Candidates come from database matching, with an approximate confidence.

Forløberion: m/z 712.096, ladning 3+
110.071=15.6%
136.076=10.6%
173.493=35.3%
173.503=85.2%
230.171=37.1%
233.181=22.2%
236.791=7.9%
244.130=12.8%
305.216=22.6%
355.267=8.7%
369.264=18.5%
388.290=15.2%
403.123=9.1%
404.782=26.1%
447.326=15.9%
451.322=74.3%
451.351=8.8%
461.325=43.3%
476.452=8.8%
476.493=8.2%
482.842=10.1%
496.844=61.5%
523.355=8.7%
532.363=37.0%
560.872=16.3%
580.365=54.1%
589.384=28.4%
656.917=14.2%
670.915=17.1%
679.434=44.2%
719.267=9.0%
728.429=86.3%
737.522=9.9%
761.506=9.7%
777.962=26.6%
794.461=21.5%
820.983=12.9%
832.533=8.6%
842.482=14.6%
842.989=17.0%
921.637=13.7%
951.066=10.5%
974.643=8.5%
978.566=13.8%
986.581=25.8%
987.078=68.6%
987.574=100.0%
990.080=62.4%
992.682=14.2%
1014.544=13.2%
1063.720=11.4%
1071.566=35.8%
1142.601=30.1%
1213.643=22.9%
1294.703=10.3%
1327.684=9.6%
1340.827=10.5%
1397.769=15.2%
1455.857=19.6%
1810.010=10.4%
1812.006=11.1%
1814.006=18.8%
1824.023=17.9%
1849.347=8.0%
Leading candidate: (+304.21)-K(+304.21)ALAAGGYDVEK(+304.21)
ID confidence: 99%
Chemical formula: C78[13C]21H163N17[15N]6O27
Calculated mass: 2133.2615 Da
Explained intensity: 53%
Peaks accounted for: 136.076 -> immonium Y; 305.216 -> intact tag; 369.264 -> b1++; 404.782 -> b2++; 451.322 -> y1; 461.325 -> b3++; 496.844 -> b4++; 523.355 -> b5-H2O++; 532.363 -> b5++; 560.872 -> b6++; 580.365 -> y2; 589.384 -> b7++; 670.915 -> b8++; 679.434 -> y3; 728.429 -> b9++; 737.522 -> b1; 777.962 -> b10++; 794.461 -> y4; 842.482 -> b11++; 842.989 -> b11++ M+1; 921.637 -> b3; 992.682 -> b4; 1014.544 -> y6; 1063.720 -> b5; 1071.566 -> y7; 1142.601 -> y8; 1213.643 -> y9; 1340.827 -> b8; 1397.769 -> y11; 1455.857 -> b9

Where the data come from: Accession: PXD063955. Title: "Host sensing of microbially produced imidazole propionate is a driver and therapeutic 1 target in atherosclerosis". Sample species: Mus musculus. Peptides were generated by digestion with trypsin. Fragmentation: HCD; instrument: Orbitrap Fusion.